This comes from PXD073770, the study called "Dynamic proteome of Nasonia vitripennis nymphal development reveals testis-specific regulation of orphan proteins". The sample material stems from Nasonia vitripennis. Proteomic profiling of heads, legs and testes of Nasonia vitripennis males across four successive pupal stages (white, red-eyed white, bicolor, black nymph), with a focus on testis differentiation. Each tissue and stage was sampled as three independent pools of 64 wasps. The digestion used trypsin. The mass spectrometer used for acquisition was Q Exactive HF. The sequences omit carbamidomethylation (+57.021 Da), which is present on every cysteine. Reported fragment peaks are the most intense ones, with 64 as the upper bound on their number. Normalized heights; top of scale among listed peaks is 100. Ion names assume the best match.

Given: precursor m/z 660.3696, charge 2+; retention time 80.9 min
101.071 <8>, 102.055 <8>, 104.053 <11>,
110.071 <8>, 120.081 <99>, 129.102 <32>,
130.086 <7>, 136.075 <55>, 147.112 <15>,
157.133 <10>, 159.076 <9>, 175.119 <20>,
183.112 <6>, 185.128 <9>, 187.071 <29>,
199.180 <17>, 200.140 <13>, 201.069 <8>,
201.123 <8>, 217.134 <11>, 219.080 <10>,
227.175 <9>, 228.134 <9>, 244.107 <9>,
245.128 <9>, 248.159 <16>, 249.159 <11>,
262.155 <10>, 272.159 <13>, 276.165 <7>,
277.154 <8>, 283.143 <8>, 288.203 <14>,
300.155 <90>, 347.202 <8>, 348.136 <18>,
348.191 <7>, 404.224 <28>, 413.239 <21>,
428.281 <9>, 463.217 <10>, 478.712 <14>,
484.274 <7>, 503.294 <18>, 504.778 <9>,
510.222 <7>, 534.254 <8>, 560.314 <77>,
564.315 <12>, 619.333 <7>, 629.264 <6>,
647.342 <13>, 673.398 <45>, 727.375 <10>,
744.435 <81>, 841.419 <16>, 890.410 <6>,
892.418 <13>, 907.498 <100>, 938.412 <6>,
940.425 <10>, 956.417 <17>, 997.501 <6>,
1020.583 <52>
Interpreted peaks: [(175.119, "y1+ +R"), (276.165, "y2+ +T"), (347.202, "y3+ +A"), (404.224, "y4+ +G"), (503.294, "y5+ +V"), (560.314, "y6+ +G"), (673.398, "y7+ +L"), (744.435, "y8+ +A"), (907.498, "y9+ +Y"), (1020.583, "y10+ +L"), (187.071, "b2+ +DA"), (300.155, "b3+ +I"), (413.239, "b4+ +L"), (647.342, "b6+ +YA"), (159.076, "a2+"), (272.159, "a3+"), (157.133, "internal AI-CO"), (185.128, "internal AI"), (199.180, "internal IL-CO"), (227.175, "internal IL"), (228.134, "internal VGA"), (249.159, "internal LY-CO"), (277.154, "internal LY"), (348.191, "internal LYA"), (136.075, "Y immonium")]
Shortlist: {"DAILYALGVGATR": "confident"}
Modifications: none; Calculated monoisotopic mass: 1318.7245 Da; Matched intensity: 60%; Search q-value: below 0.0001; Source protein: Peroxisomal multifunctional enzyme type 2 (100123018, A0A7M7G8S9); Residues: 325-337; Measured neutral mass: 1318.725 Da